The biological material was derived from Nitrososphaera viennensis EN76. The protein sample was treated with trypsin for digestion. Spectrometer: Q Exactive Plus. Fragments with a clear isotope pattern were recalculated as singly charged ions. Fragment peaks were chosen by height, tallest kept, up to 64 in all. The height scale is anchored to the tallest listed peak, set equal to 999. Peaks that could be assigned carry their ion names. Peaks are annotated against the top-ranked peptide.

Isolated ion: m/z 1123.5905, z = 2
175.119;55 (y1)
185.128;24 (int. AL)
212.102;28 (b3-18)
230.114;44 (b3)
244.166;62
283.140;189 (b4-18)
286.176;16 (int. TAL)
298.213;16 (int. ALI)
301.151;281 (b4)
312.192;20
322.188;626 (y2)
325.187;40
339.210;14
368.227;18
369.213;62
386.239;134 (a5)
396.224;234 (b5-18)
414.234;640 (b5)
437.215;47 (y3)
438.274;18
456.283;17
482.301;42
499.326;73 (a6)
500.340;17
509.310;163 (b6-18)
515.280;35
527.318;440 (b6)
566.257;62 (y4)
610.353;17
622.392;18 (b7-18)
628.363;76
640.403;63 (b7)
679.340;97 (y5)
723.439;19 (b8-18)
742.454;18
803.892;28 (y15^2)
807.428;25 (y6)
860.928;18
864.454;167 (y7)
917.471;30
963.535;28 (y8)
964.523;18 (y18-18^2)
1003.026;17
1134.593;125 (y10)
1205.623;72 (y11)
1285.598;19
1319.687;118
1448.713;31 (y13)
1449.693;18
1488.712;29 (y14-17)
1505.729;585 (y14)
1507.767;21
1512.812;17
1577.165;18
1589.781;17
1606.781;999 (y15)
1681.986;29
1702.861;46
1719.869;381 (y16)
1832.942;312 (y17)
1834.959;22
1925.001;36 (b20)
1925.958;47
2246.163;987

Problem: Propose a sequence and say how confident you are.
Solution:
- GATALIITGENAGNVGKIEDFR - 0.99

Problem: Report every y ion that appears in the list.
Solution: y1, y2, y3, y4, y5, y6, y7, y8, y10, y11, y13, y14, y15, y16 and y17.

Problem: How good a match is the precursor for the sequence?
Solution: The calculated m/z is 1123.5924, so the error is -1.7 ppm.